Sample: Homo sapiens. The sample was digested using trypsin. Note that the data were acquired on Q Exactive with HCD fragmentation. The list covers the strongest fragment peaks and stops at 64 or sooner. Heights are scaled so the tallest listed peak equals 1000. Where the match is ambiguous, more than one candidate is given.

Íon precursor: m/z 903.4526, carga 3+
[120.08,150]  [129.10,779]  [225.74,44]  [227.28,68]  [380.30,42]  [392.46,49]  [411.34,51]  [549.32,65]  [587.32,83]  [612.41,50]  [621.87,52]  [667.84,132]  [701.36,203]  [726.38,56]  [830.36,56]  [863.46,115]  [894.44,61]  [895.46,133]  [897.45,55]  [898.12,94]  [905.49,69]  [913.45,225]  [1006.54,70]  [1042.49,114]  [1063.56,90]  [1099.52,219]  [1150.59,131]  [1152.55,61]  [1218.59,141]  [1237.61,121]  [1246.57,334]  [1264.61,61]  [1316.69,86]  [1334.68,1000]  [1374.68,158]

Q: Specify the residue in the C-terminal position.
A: R = arginine.

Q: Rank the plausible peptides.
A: RITSENPDEGFKPSSGTVQELNFR
Confidence: firm

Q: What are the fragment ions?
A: {"y12": 1334.68, "b11": 1246.57, "b8": 913.45, "b10": 1099.52, "b6": 701.36, "b12": 1374.68, "imm F": 120.08, "a11": 1218.59, "y12^2": 667.84, "y10": 1150.59, "y11": 1237.61, "b9": 1042.49, "y9": 1063.56, "y12-H2O": 1316.69, "b5": 587.32, "y8": 1006.54, "y7": 905.49, "y4": 549.32, "precursor-H2O^3": 897.45}